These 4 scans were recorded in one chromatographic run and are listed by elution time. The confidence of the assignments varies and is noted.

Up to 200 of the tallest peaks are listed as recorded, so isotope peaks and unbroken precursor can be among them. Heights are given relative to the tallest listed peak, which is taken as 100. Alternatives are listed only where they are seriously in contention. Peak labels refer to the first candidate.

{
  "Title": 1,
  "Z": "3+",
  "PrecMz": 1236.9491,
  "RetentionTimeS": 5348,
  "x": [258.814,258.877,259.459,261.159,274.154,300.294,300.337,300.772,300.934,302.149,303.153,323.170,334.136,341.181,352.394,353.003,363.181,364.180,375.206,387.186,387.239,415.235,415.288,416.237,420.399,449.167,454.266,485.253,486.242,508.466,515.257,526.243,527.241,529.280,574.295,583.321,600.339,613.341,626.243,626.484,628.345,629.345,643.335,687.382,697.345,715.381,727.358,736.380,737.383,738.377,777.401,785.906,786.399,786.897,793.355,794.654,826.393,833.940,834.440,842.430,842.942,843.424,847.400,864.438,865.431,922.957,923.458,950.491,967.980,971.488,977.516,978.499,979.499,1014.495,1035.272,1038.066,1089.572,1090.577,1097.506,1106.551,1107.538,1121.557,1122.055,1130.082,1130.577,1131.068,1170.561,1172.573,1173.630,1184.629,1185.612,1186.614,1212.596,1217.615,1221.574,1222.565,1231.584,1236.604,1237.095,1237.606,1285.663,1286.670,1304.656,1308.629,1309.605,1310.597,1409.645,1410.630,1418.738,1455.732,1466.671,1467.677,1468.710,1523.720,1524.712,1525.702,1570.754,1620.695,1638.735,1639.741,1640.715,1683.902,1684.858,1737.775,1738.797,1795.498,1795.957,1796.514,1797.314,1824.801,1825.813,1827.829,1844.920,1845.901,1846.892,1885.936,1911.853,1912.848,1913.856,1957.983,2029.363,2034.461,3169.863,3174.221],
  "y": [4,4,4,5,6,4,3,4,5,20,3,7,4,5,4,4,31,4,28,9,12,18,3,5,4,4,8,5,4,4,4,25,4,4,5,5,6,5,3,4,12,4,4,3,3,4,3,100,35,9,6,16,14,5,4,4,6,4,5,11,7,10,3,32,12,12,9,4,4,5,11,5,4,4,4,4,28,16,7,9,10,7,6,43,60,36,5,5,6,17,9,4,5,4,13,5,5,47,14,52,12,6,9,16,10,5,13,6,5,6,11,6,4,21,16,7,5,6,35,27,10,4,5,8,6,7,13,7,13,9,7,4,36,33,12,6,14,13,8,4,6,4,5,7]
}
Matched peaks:
363.181  y3+
526.243  y4+
736.380  y6+
864.438  y7+
977.516  y8+
1106.551  y9+
1221.574  y10+
1308.629  y11+
1409.645  y12+
1466.671  y13+
1523.720  y14+
1638.735  y15+
1737.775  y16+
1911.853  y18+
1217.615  y34+++
600.339  b6+
1184.629  b11+
1285.663  b12+
643.335  b12++
785.906  b15++
1683.902  b16+
1121.557  b22++
847.400  y7-NH3+
341.181  b4-H2O+
454.266  b5-H2O+
697.345  b7-NH3+
826.393  b8-NH3+
777.401  b15-NH3++
833.940  b16-NH3++
387.186  internal-TGLD
737.383  y6+ isotope
834.440  b16-NH3++ isotope
1122.055  b22++ isotope
1286.670  b12+ isotope
1467.677  y13+ isotope
1524.712  y14+ isotope
1639.741  y15+ isotope
1912.848  y18+ isotope
1913.856  y18+ 2nd isotope
Putative peptide: GLTSIQNEKNVTGLDLLSSVDGGTSDEIQPLYMGR via the M+1 peak
Chance of being right: 98%
Chemical formula: C157H259N43O58S | Bond coverage: 20 of 34 | Protein: Zinc finger FYVE domain-containing protein 16 (ZFYVE16, Q7Z3T8) | Order not shown by the fragments: L2-Q6, N7-V11, G13-D15, P30-L31, M33-R35

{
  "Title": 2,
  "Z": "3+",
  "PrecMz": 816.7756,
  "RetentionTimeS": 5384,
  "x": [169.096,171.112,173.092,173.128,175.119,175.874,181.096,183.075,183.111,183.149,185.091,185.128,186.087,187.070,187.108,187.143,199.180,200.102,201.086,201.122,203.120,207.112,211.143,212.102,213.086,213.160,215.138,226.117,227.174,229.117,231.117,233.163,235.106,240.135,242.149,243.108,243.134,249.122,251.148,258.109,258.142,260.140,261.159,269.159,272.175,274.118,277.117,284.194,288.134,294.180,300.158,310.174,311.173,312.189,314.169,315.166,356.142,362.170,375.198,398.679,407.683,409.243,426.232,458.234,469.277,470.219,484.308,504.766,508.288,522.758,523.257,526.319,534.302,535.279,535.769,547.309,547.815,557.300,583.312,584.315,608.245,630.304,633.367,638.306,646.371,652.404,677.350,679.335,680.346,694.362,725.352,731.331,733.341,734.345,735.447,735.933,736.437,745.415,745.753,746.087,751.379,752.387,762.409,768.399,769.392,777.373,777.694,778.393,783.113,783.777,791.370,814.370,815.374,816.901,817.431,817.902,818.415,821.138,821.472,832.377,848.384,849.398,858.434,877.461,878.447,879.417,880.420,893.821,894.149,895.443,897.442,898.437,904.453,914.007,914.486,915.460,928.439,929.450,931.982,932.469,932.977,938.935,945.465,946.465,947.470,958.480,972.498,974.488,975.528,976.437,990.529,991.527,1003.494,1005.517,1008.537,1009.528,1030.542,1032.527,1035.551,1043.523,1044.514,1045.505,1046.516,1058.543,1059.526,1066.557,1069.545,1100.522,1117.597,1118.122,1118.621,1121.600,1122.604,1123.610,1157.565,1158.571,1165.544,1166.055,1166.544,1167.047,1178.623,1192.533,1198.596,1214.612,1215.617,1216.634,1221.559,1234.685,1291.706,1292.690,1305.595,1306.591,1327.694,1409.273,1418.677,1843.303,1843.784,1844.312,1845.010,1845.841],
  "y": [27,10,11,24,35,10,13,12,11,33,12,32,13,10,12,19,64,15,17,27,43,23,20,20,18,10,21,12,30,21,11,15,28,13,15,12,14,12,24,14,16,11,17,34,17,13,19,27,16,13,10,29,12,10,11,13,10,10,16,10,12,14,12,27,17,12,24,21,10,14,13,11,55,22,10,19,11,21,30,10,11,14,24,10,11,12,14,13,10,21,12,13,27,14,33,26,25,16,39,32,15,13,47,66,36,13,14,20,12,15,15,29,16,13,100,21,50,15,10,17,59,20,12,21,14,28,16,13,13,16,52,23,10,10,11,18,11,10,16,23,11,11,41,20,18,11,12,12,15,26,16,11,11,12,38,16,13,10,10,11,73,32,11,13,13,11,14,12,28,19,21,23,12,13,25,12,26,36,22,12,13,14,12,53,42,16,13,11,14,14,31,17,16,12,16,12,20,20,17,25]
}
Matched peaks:
269.159  y2+
469.277  y4+
583.312  y5+
768.399  y7+
897.442  y8+
1044.514  y9+
522.758  y9++
1214.612  y11+
1327.694  y12+
227.174  b2+
484.308  b4+
652.404  b6+
1008.537  b10+
504.766  b10++
1121.600  b11+
1234.685  b12+
1291.706  b13+
646.371  b13++
990.529  b19++
251.148  y2-H2O+
694.362  y6-NH3+
751.379  y7-NH3+
879.417  y8-H2O+
974.488  y19-NH3++
199.180  a2+
240.135  internal-SGL-H2O
258.142  internal-SGL
284.194  internal-GLL
315.166  internal-NSL
426.232  internal-KEPA
470.219  internal-PDSGL
523.257  y9++ isotope
584.315  y5+ isotope
752.387  y7-NH3+ isotope
880.420  y8-H2O+ isotope
898.437  y8+ isotope
1122.604  b11+ isotope
1123.610  b11+ 2nd isotope
1215.617  y11+ isotope
Putative peptide: LIKEPAPDSGLLGLFQ(deam)GQNSLLH
Chance of being right: 80%
Close rivals: LIKEPAPDSGLLGLFQGQ(deam)NSLLH (15%)
Too few site-determining ions to place the modification firmly.
Protein: Isochorismatase domain-containing protein 2 (ISOC2, Q96AB3)

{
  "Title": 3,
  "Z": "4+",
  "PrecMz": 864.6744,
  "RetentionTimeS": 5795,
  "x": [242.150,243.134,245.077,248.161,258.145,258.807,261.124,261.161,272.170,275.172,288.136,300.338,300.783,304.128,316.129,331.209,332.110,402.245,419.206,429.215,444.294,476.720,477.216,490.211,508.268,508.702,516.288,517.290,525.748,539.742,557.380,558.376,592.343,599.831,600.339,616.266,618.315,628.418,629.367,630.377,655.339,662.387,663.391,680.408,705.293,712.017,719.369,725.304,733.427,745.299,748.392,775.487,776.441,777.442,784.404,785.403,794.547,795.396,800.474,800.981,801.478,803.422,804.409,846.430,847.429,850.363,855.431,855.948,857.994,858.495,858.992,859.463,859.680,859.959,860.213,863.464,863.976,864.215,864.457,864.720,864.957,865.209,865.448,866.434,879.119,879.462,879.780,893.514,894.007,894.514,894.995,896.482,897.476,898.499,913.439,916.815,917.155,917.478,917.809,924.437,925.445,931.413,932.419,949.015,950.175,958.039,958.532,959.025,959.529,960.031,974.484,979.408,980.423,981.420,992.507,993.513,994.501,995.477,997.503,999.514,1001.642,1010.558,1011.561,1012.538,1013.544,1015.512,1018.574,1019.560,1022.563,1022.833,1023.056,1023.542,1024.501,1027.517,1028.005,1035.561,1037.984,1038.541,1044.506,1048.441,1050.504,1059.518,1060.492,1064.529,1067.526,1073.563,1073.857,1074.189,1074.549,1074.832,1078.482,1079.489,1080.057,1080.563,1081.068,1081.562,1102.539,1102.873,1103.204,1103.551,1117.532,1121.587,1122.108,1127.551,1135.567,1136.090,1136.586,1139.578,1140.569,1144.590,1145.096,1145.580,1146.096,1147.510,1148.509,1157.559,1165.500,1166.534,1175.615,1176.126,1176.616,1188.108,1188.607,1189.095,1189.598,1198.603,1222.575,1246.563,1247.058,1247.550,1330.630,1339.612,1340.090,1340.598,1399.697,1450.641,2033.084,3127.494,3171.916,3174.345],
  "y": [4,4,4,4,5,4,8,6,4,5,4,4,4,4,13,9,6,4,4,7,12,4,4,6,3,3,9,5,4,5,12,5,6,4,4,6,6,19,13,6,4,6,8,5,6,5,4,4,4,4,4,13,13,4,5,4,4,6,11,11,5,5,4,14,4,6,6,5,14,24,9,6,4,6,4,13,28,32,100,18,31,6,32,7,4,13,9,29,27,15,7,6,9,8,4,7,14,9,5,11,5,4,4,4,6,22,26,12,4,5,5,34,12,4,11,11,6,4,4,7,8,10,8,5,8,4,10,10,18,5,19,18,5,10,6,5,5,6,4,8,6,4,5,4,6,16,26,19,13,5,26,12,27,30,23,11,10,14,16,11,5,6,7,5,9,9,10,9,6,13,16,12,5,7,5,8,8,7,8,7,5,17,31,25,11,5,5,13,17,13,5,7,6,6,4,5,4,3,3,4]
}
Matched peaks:
331.209  y3+
444.294  y4+
557.380  y5+
628.418  y6+
775.487  y7+
1018.574  y9+
800.474  y14++
857.994  y15++
893.514  y16++
958.039  y17++
1022.563  y18++
1080.057  y19++
1144.590  y20++
1188.108  y21++
1044.506  y28+++
1102.539  y30+++
850.363  b8+
979.408  b9+
490.211  b9++
1078.482  b10+
539.742  b10++
1165.500  b11+
705.293  b13++
1246.563  b23++
1339.612  b24++
1060.492  b29+++
949.015  y17-H2O++
1013.544  y18-H2O++
1135.567  y20-H2O++
1136.090  y20-NH3++
304.128  b3-H2O+
1147.510  b11-H2O+
859.680  parent-NH3++++
242.150  internal-ALG
332.110  internal-SED
800.981  y14++ isotope
801.478  y14++ 2nd isotope
858.495  y15++ isotope
858.992  y15++ 2nd isotope
958.532  y17++ isotope
1023.056  y18++ isotope
1079.489  b10+ isotope
1080.563  y19++ isotope
1081.068  y19++ 2nd isotope
1081.562  y19++ 3rd isotope
1102.873  y30+++ isotope
1103.204  y30+++ 2nd isotope
1136.586  y20-NH3++ isotope
1145.096  y20++ isotope
1148.509  b11-H2O+ isotope
1188.607  y21++ isotope
1247.058  b23++ isotope
1247.550  b23++ 2nd isotope
Putative peptide: FSSAARDDEVSEDEEADQLRALGWFALLGVR via the M+3 peak
Chance of being right: 99%
Chemical formula: C150H230N42O52 | Bond coverage: 20 of 30 | Protein: Peroxisomal leader peptide-processing protease (TYSND1, Q2T9J0) | Order not shown by the fragments: A4-D8, Q18-L22, V30-R31

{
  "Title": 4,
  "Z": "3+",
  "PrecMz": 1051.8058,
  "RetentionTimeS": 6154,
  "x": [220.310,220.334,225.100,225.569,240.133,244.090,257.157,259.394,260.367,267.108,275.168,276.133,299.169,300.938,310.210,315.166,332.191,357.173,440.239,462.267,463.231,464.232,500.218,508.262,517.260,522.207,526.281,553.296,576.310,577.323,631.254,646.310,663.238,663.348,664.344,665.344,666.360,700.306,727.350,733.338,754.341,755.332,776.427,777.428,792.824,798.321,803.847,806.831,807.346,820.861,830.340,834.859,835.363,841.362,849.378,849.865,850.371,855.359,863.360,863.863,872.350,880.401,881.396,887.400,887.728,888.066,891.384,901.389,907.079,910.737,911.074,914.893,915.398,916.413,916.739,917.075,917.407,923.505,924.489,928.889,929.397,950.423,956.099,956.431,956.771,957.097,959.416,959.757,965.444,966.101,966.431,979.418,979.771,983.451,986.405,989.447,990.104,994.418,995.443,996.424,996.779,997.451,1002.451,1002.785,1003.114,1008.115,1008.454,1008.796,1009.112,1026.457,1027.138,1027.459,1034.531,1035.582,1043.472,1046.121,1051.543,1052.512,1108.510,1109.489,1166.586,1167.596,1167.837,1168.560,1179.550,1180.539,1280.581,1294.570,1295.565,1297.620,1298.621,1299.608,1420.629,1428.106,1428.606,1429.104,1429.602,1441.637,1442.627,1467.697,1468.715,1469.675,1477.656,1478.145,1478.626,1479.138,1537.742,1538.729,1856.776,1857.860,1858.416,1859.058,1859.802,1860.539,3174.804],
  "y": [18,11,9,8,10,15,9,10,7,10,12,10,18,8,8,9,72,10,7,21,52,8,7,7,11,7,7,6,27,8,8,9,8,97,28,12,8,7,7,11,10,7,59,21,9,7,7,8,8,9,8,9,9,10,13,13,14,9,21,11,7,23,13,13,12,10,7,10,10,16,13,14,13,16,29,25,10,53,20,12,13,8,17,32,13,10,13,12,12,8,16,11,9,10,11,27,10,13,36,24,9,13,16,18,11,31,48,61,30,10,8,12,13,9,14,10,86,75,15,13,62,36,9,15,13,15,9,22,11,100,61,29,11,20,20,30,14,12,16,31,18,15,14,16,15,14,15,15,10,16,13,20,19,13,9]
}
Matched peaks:
275.168  y2+
332.191  y3+
463.231  y4+
576.310  y5+
663.348  y6+
776.427  y7+
923.505  y8+
526.281  y9++
1166.586  y10+
1297.620  y11+
1467.697  y13+
1428.106  y26++
1477.656  y27++
299.169  b3+
995.443  b9+
872.350  b17++
1856.776  b18+
928.889  b18++
994.418  b19++
257.157  y2-H2O+
315.166  y3-NH3+
646.310  y6-NH3+
1034.531  y9-NH3+
1280.581  y11-NH3+
841.362  b8-NH3+
863.360  b17-H2O++
1046.121  parent-NH3+++
244.090  internal-DQ
267.108  internal-EH
276.133  internal-QF
464.232  y4+ isotope
777.428  y7+ isotope
863.863  b17-H2O++ isotope
929.397  b18++ isotope
1167.596  y10+ isotope
1298.621  y11+ isotope
1428.606  y26++ isotope
1429.104  y26++ 2nd isotope
1429.602  y26++ 3rd isotope
1478.145  y27++ isotope
Putative peptide: AQVCQQAEHS(-h2o)FAGM(ox)PCGIMDQFISLMGQK
Chance of being right: 25%
Close rivals: AQVCQQAE(-h2o)HSFAGM(ox)PCGIMDQFISLMGQK (10%); other (65%)
Too few site-determining ions to place the modification firmly.

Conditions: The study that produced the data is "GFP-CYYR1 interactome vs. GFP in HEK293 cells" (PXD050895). Species of origin: Homo sapiens. Experimental condition: strain: HEK293; material: cell lysate; extract: GFP-Trap affinity pull-down. Proteins were subjected to digestion with trypsin. The spectra come from Q Exactive HF-X, and fragmentation was by HCD.